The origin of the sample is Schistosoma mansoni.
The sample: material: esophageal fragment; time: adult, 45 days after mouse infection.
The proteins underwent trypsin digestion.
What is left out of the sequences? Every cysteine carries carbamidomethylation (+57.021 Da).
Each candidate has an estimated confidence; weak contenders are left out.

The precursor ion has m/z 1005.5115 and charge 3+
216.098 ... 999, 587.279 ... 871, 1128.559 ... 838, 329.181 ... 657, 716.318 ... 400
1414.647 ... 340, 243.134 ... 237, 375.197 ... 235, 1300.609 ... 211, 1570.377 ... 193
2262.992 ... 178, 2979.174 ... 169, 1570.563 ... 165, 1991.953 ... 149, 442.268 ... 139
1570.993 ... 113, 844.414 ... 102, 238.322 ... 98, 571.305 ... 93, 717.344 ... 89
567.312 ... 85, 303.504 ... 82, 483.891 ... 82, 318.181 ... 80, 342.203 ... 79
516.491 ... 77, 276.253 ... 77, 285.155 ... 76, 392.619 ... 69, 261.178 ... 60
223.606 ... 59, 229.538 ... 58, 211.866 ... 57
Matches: {"SQLLEVLEQYNGLLNGDGNIKEPDEAR": "90%"}
PTMs: none | Formula: C129H208N36O47 | Precursor mass error: +4.4 ppm | Bonds covered: 11 of 26 | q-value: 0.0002 | Observed mass: 3013.513 Da
Peak identities: b2 216.10; LE internal 243.13; NGL internal 285.16; b3 329.18; LEV internal 342.20; y3 375.20; b4 442.27; b5 571.31; y5 587.28; y6 716.32; y7 844.41; y10 1128.56; y12 1300.61; y13 1414.65